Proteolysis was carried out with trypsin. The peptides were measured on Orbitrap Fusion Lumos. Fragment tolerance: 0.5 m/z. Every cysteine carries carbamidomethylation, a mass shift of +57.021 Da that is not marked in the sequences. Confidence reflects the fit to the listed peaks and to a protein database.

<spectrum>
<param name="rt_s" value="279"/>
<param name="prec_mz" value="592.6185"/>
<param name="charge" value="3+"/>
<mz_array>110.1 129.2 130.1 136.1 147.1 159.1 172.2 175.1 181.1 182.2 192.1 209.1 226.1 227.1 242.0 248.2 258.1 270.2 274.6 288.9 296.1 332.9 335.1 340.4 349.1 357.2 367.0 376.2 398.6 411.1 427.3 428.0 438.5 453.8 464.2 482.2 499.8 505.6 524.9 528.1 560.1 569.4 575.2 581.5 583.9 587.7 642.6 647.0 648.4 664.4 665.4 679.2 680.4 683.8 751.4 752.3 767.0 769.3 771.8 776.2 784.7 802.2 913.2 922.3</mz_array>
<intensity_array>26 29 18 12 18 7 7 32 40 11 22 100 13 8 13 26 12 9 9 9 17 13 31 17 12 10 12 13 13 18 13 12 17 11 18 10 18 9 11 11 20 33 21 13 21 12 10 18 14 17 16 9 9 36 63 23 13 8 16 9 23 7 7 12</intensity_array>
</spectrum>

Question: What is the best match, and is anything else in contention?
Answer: {"AHSDNKDSGLSSLESTK": "99%"}

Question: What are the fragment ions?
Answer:
ion	m/z
imm H	110.1
y1	147.1
y3-H2O 2+	159.1
a2	181.1
b2	209.1
y2	248.2
b3	296.1
y3	335.1
b4	411.1
y4	464.2
y16 3+	569.4
y6	664.4
y13 2+	683.8
y7	751.4
y7 isotope	752.3